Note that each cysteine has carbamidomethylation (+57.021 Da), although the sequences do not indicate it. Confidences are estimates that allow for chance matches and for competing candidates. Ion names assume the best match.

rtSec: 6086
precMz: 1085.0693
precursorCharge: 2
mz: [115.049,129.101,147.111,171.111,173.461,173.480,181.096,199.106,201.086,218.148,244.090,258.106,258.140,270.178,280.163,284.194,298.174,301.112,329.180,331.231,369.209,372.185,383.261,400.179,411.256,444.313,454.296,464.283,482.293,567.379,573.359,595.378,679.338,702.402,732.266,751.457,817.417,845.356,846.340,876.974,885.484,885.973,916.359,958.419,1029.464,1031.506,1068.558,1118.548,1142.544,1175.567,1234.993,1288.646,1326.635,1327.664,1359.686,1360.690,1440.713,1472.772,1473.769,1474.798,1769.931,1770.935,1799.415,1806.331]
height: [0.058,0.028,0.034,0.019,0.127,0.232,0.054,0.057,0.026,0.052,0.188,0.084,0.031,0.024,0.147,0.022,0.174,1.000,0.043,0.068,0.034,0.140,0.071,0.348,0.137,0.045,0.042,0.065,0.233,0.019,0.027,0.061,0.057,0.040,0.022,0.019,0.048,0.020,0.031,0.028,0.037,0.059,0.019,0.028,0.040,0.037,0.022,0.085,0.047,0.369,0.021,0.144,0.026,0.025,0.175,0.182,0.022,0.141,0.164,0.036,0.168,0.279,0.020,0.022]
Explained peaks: y1 147.111, y2 218.148, y3 331.231, y4 444.313, y5 573.359, y6 702.402, y7 817.417, y9 1031.506, y10 1118.548, y11 1175.567, y12 1288.646, y13 1359.686, y14 1472.772, y17 1769.931, b1 115.049, b2 244.090, b3 301.112, b4 400.179, y1-18 129.101, b7-18 679.338, a4 372.185, int(IG) 171.111, int(PT-18) 181.096, int(PT) 199.106, int(IGS) 258.140, int(VPT-18) 280.163, int(VIA) 284.194, int(VPT) 298.174, int(AIGS) 329.180, int(PTVI) 411.256, int(PTVIA) 482.293, int(PTVIAI) 595.378, y13 M+1 1360.690, y14 M+1 1473.769, y17 M+1 1770.935
Likeliest peptide: [+43.0058]-AEGVPTVIAIGSDVDEEILAK
Conf.: very likely
Molecular formula: C94H157N23O35
Precursor error: +1.3 ppm
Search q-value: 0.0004
Taxon: Labeo rohita

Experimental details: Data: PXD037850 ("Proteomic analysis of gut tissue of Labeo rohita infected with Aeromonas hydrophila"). organism=Labeo rohita. Sample conditions: material: intestine tissue; treatment: vehicle (PBS injection); time: 48 hours post infection. The sample was digested using trypsin. Measured on Orbitrap Fusion (HCD).